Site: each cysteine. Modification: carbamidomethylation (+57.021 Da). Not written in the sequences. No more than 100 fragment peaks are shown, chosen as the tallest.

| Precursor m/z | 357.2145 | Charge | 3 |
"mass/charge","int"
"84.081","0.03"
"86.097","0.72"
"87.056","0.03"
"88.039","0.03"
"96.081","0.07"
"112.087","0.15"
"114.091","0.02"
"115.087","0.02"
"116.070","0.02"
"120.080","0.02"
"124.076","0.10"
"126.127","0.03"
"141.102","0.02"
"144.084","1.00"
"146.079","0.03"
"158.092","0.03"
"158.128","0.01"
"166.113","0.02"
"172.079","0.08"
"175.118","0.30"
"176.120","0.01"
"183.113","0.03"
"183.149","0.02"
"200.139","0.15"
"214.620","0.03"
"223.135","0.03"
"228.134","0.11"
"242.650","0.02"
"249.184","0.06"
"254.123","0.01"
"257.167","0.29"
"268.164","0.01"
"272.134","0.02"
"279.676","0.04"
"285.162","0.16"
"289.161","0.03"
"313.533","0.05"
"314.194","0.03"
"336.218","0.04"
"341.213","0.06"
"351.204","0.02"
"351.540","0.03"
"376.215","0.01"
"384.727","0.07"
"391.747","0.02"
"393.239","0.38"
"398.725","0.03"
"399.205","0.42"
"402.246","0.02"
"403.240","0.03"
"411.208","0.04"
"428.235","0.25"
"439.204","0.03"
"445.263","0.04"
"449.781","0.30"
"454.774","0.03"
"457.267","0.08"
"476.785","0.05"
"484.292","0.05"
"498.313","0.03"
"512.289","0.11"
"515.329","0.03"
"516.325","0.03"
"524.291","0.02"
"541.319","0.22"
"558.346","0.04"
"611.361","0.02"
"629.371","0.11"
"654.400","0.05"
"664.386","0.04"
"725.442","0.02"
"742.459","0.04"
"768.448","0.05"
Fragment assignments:
86.097  immonium L/I
87.056  immonium N
112.087  immonium R-NH3
158.092  y1-NH3
166.113  y2²⁺
175.118  y1
176.120  y1 M+1
200.139  int. LN-CO
214.620  y3-NH3²⁺
223.135  y3²⁺
228.134  int. LN
279.676  y4²⁺
314.194  y2-NH3
351.540  p-NH3³⁺
384.727  y6-NH3²⁺
393.239  y6²⁺
428.235  y3-NH3
445.263  y3
457.267  y7²⁺
512.289  b4
541.319  y4-NH3
558.346  y4
768.448  y6-NH3
Likeliest peptide: RQLNLNRR
Confidence: 0.75
Other possibilities: RQNLLNRR (prob. 0.20)
The order of two neighbouring residues is in doubt.
Measured neutral mass: 1068.622 Da

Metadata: The study covers Aedes aegypti and Dengue virus. The digestion used trypsin.